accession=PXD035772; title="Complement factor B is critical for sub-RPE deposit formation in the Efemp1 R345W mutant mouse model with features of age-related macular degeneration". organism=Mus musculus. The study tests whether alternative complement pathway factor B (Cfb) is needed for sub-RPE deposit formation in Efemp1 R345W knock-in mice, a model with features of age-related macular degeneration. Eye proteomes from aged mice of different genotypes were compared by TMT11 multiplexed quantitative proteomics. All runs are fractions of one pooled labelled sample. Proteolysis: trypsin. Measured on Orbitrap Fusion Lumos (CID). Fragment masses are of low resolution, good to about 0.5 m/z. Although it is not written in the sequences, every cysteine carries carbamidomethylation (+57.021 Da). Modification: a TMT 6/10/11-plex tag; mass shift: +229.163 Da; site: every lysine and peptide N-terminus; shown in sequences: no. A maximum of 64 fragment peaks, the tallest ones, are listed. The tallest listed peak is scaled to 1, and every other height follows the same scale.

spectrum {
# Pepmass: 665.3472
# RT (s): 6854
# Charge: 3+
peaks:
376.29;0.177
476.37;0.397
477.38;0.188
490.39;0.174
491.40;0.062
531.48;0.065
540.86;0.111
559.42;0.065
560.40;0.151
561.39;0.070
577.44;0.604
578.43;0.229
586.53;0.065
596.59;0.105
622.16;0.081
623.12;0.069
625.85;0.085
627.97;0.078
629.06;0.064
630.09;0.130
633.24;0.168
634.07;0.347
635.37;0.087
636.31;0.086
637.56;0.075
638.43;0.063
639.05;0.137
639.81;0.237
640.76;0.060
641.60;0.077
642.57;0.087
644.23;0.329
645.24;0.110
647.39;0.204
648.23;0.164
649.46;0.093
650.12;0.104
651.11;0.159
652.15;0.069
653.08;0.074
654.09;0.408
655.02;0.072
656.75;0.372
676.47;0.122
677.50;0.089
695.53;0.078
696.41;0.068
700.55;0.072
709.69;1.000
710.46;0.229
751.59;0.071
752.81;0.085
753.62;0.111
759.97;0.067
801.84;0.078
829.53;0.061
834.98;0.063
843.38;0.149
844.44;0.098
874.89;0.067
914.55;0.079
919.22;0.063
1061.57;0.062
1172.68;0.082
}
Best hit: VFPPDEM(ox)EQVSNK
Certainty: high
Precursor mass error: -1.7 ppm
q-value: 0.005
Protein: Mitochondrial carrier homolog 1 (Mtch1, Q791T5)
Protein positions: 172-184
Observed mass: 1993.020 Da
Peak identities: [(376.29, "y1"), (476.37, "b2"), (490.39, "y2"), (491.40, "y2 13C"), (531.48, "b7^2"), (540.86, "y7^2"), (559.42, "y3-18"), (560.40, "y3-17"), (561.39, "y3-17 13C"), (577.44, "y3"), (578.43, "y3 13C"), (651.11, "b9-18^2"), (654.09, "y9-18^2"), (676.47, "y4"), (700.55, "b10-18^2"), (709.69, "b10^2"), (752.81, "b11^2"), (759.97, "y11^2"), (914.55, "b6"), (1061.57, "b7")]